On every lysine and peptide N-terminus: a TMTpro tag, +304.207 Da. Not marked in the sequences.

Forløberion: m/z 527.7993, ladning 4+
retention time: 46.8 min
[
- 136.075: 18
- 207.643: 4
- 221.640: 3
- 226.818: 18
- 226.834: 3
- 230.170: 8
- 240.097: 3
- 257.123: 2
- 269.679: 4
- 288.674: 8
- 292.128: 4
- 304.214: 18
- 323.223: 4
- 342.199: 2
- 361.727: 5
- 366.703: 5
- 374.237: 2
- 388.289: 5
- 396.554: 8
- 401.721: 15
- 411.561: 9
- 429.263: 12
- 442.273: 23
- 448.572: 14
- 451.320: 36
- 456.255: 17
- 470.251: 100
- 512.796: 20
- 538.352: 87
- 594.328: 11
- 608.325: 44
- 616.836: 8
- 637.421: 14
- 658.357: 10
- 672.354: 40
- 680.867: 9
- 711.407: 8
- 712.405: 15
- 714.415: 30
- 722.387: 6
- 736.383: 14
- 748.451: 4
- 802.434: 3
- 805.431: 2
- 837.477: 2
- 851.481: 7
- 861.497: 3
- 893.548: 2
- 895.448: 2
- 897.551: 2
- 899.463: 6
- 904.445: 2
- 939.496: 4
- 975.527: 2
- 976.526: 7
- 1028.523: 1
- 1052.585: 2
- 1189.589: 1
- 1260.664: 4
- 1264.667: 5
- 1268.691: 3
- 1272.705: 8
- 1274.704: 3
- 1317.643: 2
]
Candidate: RDPEHIYQQVSK (confident)
PTMs: only the fixed ones; Molecular formula: C81[13C]14H152N22[15N]4O27; Monoisotopic mass: 2107.1671 Da; Precursor error: +0.5 ppm; Cleavages seen: 9 of 11
Explained peaks:
[
- 136.075: 18 "immonium Y"
- 207.643: 4 "?"
- 221.640: 3 "?"
- 226.818: 18 "?"
- 226.834: 3 "?"
- 230.170: 8 "?"
- 240.097: 3 "?"
- 257.123: 2 "int. QQ"
- 269.679: 4 "y2++"
- 288.674: 8 "b2++"
- 292.128: 4 "int. YQ"
- 304.214: 18 "?"
- 323.223: 4 "?"
- 342.199: 2 "?"
- 361.727: 5 "?"
- 366.703: 5 "?"
- 374.237: 2 "y4-H2O++"
- 388.289: 5 "?"
- 396.554: 8 "?"
- 401.721: 15 "b4++"
- 411.561: 9 "?"
- 429.263: 12 "?"
- 442.273: 23 "?"
- 448.572: 14 "b8+++"
- 451.320: 36 "y1+"
- 456.255: 17 "?"
- 470.251: 100 "b5++"
- 512.796: 20 "?"
- 538.352: 87 "y2+"
- 594.328: 11 "?"
- 608.325: 44 "b7++"
- 616.836: 8 "?"
- 637.421: 14 "y3+"
- 658.357: 10 "?"
- 672.354: 40 "b8++"
- 680.867: 9 "?"
- 711.407: 8 "?"
- 712.405: 15 "?"
- 714.415: 30 "?"
- 722.387: 6 "?"
- 736.383: 14 "b9++"
- 748.451: 4 "y4-NH3+"
- 802.434: 3 "b4+"
- 805.431: 2 "?"
- 837.477: 2 "?"
- 851.481: 7 "?"
- 861.497: 3 "?"
- 893.548: 2 "?"
- 895.448: 2 "?"
- 897.551: 2 "?"
- 899.463: 6 "?"
- 904.445: 2 "?"
- 939.496: 4 "b5+"
- 975.527: 2 "?"
- 976.526: 7 "?"
- 1028.523: 1 "?"
- 1052.585: 2 "b6+"
- 1189.589: 1 "?"
- 1260.664: 4 "?"
- 1264.667: 5 "?"
- 1268.691: 3 "?"
- 1272.705: 8 "?"
- 1274.704: 3 "?"
- 1317.643: 2 "?"
]

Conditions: Proteins were cut into peptides with trypsin. The mass spectrometer was Orbitrap Fusion Lumos.